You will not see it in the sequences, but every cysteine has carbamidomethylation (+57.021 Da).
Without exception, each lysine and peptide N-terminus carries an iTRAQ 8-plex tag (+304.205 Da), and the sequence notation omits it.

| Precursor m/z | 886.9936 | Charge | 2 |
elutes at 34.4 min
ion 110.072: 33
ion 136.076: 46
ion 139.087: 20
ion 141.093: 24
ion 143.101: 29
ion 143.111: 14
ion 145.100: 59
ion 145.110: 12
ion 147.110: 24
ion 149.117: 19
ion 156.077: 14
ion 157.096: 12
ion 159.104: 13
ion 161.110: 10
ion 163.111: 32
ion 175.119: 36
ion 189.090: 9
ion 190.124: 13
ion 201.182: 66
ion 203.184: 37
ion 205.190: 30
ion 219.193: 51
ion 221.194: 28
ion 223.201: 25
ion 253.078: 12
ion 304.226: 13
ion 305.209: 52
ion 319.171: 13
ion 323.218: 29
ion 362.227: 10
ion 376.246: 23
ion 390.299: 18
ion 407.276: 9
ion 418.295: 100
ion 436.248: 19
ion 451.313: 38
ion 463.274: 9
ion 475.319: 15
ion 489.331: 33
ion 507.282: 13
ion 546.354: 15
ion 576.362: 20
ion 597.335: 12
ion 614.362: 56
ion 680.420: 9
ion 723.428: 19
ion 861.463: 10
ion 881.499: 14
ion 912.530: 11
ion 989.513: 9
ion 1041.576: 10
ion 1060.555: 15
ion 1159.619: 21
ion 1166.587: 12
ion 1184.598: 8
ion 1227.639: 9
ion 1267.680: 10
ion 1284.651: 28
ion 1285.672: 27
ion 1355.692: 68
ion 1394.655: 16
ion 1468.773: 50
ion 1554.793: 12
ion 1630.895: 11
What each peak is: y1 +R at 175.119, y3 +SG at 319.171, y6 +PVV at 614.362, y9 +QAV at 912.530, y10 +E at 1041.576, y12 +GE at 1227.639, y13 +G at 1284.651, y14 +A at 1355.692, b1 +I at 418.295, b2 +A at 489.331, b3 +G at 546.354, b6 +GEE at 861.463, b7 +Q at 989.513, b8 +A at 1060.555, b9 +V at 1159.619, y6-NH3 at 597.335, a1 at 390.299
Putative peptide: IAGGEEQAVPVVSGR
Posterior probability: 99%
PTMs: only the fixed ones | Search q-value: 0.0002 | From protein: Hemicentin-1 (C7M84_001282, A0A423TU97) | Protein positions: 257-271 | Organism: Penaeus vannamei

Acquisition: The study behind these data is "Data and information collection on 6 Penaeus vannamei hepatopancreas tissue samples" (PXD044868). Taxonomy: Penaeus vannamei. Protease for the digest: trypsin. Data acquired on Q Exactive HF.